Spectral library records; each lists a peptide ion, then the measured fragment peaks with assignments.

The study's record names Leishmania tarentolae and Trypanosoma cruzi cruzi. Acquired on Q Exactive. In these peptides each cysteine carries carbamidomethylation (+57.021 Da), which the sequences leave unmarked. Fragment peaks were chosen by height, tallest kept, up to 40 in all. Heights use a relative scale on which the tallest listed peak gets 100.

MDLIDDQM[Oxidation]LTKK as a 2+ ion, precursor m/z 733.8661
104.053: 29 imm. M | 110.072: 42 | 120.081: 16 | 120.263: 7 | 129.102: 45 y1-H2O | 130.086: 15 y1-NH3 | 131.118: 19 | 136.076: 12 | 147.113: 21 y1 | 157.097: 10
157.133: 11 | 173.129: 21 | 175.119: 86 | 176.020: 11 | 178.053: 100 | 199.181: 15 | 201.123: 15 | 210.026: 66 | 212.042: 15 | 215.139: 15
219.080: 17 a2 | 222.048: 9 | 247.075: 91 b2 | 254.151: 13 | 274.124: 11 | 275.208: 10 y2 | 342.203: 12 internal DLI | 360.158: 83 b3 | 376.258: 9 y3 | 657.282: 9
808.796: 10 | 879.465: 13 y7 | 930.484: 32 y8-CH4SO | 961.479: 24 | 994.483: 58 y8 | 1107.564: 27 y9 | 1108.582: 12 y9 iso1 | 1192.542: 11 b10 | 1263.671: 12 | 1291.641: 18
Estimated confidence: 0.99

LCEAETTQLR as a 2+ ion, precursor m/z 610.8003
86.097: 97 imm. L/I | 102.055: 13 imm. E | 131.118: 90 | 133.043: 16 imm. C(cam) | 157.134: 16 | 175.119: 16 y1 | 183.113: 16 | 199.054: 2 | 199.071: 10 | 201.088: 3 internal EA
239.095: 3 | 240.069: 2 | 246.127: 28 a2 | 257.096: 24 | 262.086: 14 internal CE-CO | 272.071: 2 internal CE-H2O | 273.055: 3 | 274.122: 58 b2 | 288.203: 7 y2 | 290.081: 25 internal CE
312.121: 2 | 312.155: 17 | 355.070: 9 | 361.118: 16 internal CEA | 399.236: 3 y3-NH3 | 403.165: 17 b3 | 416.263: 7 y3 | 474.201: 4 b4 | 490.160: 3 internal CEAE | 517.309: 15 y4
545.254: 4 y9-H2O^2+ | 554.261: 3 y9^2+ | 618.357: 37 y5 | 729.389: 3 y6-H2O | 747.401: 38 y6 | 800.426: 4 y7-H2O | 818.438: 72 y7 | 929.469: 13 y8-H2O | 947.480: 100 y8 | 1107.513: 12 y9
Estimated confidence: 0.99